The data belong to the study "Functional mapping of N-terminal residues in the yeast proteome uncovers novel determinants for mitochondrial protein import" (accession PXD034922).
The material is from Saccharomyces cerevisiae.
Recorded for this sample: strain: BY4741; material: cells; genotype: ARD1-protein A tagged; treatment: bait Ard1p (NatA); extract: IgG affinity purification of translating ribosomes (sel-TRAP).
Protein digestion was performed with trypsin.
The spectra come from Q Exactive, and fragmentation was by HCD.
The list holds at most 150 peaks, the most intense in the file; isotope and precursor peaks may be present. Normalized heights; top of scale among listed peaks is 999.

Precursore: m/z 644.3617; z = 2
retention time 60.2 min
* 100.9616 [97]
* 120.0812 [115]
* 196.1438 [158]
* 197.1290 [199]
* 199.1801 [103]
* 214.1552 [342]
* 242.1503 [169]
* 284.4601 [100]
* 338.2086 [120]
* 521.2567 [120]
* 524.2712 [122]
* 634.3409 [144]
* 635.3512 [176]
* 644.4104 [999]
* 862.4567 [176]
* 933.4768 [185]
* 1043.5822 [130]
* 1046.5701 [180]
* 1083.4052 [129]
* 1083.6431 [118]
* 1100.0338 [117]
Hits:
1) QLLADIISEASK: 90%
Modifications: none; Calculated mass: 1286.7082 Da; Error: +0.5 ppm; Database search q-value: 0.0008; Neutral mass: 1286.709 Da; Stretches of unproven order: Q1-L2, D5-I6, S8-K12
Peak annotations:
214.16 → a2
242.15 → b2
338.21 → b3-17
521.26 → y5
524.27 → b5-17
634.34 → y6
635.35 → precursor-18^2+
862.46 → y8
933.48 → y9
1046.57 → y10